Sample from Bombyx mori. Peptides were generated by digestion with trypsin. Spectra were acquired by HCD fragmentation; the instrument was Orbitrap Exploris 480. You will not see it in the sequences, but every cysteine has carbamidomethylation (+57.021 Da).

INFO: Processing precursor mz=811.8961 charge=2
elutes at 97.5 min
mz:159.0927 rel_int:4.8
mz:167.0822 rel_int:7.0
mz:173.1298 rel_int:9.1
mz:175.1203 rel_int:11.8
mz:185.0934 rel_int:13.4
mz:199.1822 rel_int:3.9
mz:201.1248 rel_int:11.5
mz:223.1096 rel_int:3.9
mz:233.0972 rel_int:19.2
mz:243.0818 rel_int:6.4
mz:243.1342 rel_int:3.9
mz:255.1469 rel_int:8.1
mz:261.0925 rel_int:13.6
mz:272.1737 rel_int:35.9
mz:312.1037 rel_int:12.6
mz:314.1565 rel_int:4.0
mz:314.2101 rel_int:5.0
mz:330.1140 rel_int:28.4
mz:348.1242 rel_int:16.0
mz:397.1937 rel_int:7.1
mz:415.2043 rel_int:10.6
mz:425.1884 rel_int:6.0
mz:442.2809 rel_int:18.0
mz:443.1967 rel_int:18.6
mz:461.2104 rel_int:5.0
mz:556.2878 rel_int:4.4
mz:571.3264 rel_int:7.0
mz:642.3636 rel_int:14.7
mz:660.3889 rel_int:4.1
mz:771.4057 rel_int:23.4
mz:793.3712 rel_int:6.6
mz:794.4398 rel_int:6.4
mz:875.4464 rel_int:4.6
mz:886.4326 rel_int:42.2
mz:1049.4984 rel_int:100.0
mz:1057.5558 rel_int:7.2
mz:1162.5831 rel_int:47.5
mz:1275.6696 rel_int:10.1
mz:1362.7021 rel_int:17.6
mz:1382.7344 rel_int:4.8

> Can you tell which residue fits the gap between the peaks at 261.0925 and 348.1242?
It works out to 87.0317, which fits serine (S) (residue mass 87.0320).

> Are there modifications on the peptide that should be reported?
None.

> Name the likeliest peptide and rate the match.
{"EMSLLYDEAEGIPR": 0.99}

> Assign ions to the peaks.
173.1298,SL-CO internal
175.1203,y1
201.1248,SL internal
233.0972,a2
243.0818,b2-H2O
255.1469,y2-NH3
261.0925,b2
272.1737,y2
314.2101,SLL internal
330.1140,b3-H2O
348.1242,b3
442.2809,y4
443.1967,b4-H2O
461.2104,b4
556.2878,b5-H2O
571.3264,y5
642.3636,y6
771.4057,y7
886.4326,y8
1049.4984,y9
1162.5831,y10
1275.6696,y11
1362.7021,y12

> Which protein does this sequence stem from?
Uncharacterized protein (A0A8R2C9S3), residues 455 to 468 (other genes whose proteins hold it: 2).

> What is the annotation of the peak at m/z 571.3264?
At m/z 571.3264 the ion is y5, which denotes the last 5 residues (EGIPR), charge 1+.